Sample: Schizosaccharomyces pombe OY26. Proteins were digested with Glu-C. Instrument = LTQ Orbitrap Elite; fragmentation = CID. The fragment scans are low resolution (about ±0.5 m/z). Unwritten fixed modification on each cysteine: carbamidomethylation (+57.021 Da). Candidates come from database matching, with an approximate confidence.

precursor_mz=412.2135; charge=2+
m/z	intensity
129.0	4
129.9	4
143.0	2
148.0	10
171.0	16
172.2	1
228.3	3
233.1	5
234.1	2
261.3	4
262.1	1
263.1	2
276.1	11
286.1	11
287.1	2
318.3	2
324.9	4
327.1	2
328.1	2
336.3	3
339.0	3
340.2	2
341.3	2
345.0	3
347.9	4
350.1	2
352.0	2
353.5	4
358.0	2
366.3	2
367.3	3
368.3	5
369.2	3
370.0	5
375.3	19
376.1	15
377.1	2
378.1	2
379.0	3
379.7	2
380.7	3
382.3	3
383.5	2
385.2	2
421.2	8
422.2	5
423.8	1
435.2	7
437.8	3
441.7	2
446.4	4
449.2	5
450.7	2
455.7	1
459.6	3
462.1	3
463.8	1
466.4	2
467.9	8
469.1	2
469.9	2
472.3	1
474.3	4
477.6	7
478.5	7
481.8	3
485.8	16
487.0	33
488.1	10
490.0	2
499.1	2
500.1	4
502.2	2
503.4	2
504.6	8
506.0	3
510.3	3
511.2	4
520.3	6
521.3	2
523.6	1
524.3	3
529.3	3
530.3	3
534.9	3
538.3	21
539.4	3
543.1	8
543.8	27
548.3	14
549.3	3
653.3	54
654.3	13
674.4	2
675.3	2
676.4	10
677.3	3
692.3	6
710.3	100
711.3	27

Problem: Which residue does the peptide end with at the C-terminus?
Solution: E, that is, glutamate.

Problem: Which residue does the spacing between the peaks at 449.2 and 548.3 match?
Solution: Spacing 99.1 -> valine (V), residue mass 99.1.

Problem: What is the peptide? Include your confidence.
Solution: IGDYVKE
Conf.: very high

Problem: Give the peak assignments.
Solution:
y6: 710.3
y5: 653.3
y6 M+1: 711.3
y4: 538.3
y3: 375.3
b2: 171.0
b5: 548.3
y5 M+1: 654.3
b3: 286.1
y2: 276.1
y1: 148.0
b6: 676.4
y6-H2O: 692.3
b4: 449.2
y4 M+1: 539.4
b5 M+1: 549.3
b5-H2O: 530.3
b6 M+1: 677.3